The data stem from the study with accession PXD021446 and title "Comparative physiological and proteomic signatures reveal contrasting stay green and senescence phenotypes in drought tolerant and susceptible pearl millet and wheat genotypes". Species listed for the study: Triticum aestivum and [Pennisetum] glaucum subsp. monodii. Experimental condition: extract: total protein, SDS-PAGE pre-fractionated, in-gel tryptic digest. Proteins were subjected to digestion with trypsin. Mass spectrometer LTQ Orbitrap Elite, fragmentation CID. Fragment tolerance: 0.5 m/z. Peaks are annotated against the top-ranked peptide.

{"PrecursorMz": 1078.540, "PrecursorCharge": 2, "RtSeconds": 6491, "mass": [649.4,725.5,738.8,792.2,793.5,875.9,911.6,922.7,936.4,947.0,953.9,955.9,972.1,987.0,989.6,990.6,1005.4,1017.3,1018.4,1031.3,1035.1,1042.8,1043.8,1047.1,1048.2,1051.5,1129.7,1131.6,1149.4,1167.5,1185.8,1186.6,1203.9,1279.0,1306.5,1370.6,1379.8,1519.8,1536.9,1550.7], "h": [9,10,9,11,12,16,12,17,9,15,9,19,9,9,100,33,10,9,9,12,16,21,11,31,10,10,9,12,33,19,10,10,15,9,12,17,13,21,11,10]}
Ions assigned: y7 793.5 | y9 989.6 | y11 1203.9 | y15 1519.8 | b11 1167.5 | y11-H2O 1185.8 | y11-NH3 1186.6 | y9 isotope 990.6
Peptide: VFWGFGDGSTIPVYDTPLGK (0.90)
Modified residues: none
Observed mass: 2155.065 Da
Order taken from the database: V1-F5, G6-S9, T10-I11, P12-V13, Y14-K20